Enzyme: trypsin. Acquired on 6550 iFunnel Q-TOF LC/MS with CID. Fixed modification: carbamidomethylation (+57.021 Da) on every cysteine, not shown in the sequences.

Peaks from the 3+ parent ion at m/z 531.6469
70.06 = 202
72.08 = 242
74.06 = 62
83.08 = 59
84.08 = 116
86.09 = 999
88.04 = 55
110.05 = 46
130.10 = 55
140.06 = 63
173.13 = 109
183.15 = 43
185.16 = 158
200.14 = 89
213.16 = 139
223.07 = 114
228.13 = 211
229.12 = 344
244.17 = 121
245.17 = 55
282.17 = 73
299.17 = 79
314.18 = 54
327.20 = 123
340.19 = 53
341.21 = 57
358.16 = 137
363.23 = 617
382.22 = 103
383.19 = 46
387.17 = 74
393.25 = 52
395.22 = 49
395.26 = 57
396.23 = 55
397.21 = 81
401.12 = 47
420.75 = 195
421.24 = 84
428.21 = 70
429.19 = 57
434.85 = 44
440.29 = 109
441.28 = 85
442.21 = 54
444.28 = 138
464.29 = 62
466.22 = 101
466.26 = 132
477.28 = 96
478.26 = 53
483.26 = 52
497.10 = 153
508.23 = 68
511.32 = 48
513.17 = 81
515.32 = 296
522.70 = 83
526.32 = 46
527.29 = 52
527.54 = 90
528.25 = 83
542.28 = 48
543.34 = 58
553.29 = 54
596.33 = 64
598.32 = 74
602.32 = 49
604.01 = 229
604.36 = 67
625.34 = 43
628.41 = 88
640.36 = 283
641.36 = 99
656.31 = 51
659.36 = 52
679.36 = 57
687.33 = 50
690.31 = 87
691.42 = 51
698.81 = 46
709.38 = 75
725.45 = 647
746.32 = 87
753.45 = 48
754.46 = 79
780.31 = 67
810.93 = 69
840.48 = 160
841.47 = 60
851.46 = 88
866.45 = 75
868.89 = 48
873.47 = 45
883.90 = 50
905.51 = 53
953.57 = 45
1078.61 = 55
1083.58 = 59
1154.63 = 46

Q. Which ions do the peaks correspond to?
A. imm(P) (70.06); imm(V) (72.08); y1^2 (74.06); imm(L/I) (86.09); imm(D) (88.04); b2 (213.16); NL internal (228.13); ID internal (229.12); y2 (244.17); NLA internal (299.17); b3 (327.20); EID internal (358.16); y7^2 (363.23); DPLA internal (397.21); y8^2 (420.75); NLAE internal (428.21); AEID internal (429.19); b4 (440.29); y4 (444.28); b5 (511.32); y5 (515.32); y6 (628.41); b6 (640.36); y7 (725.45); b7 (753.45); y8 (840.48); b8-NH3 (851.46); y9 (953.57); b10 (1078.61)

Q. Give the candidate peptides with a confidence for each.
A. LVNLAEIDPLASLPK - 99%

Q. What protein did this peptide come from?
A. U2 small nuclear ribonucleoprotein A (L484_004697, W9S9M5, Morus notabilis), residues 100 to 114.

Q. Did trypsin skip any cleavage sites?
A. Missed cleavages: none.

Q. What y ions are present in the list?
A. y1, y2, y4, y5, y6, y7, y8 and y9.